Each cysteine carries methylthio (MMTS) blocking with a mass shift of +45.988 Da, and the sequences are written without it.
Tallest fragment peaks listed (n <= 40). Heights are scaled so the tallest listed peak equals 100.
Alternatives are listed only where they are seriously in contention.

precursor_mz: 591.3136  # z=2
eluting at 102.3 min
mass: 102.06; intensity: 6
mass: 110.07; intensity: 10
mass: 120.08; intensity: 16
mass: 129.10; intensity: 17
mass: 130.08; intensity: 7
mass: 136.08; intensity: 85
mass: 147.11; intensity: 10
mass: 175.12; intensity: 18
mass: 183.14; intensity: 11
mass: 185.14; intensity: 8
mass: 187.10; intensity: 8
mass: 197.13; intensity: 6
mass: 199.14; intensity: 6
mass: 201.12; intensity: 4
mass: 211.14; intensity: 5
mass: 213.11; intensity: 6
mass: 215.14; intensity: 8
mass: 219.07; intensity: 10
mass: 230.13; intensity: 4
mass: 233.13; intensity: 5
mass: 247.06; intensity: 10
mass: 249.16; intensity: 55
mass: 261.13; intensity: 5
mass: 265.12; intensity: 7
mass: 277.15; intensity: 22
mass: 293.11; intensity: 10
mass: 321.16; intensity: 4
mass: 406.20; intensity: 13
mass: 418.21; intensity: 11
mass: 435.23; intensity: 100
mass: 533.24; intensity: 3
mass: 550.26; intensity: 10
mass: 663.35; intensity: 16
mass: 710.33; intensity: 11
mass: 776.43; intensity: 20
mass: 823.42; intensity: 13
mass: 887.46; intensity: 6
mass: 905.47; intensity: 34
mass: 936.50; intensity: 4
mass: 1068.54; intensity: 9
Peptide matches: {"LYEILDPYR": "high, 99%"}
Chemical formula: C56H84N12O16
Calculated mass: 1180.6128 Da
Precursor error: -0.2 ppm
Intensity explained: 69%
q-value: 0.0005
Precursor neutral mass: 1180.613 Da
Order not shown by the fragments: P7-Y8
Fragment matches:
m/z 435.23: y3
m/z 136.08: imm Y
m/z 249.16: a2
m/z 905.47: y7
m/z 277.15: b2
m/z 776.43: y6
m/z 175.12: y1
m/z 663.35: y5
m/z 406.20: b3
m/z 418.21: y3-NH3
m/z 293.11: internal YE
m/z 550.26: y4
m/z 1068.54: y8
m/z 102.06: imm E
m/z 887.46: y7-H2O
m/z 321.16: y2-NH3
m/z 533.24: y4-NH3

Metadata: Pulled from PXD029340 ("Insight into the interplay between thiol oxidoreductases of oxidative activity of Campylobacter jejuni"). Sample species: Campylobacter jejuni subsp. jejuni 81116. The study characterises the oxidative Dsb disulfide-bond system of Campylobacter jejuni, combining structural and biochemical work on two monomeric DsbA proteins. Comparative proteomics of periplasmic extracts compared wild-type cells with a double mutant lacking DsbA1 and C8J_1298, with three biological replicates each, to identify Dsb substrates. Experimental condition: strain: 81116; genome: CP000814; material: cells; extract: periplasmic proteins (osmotic shock, TCA precipitation); medium: BHI with 5% fetal bovine serum; time: 16-18 h; setting: microaerobic, 37 °C. Proteins were subjected to digestion with trypsin. The experiment used Q Exactive as its mass spectrometer.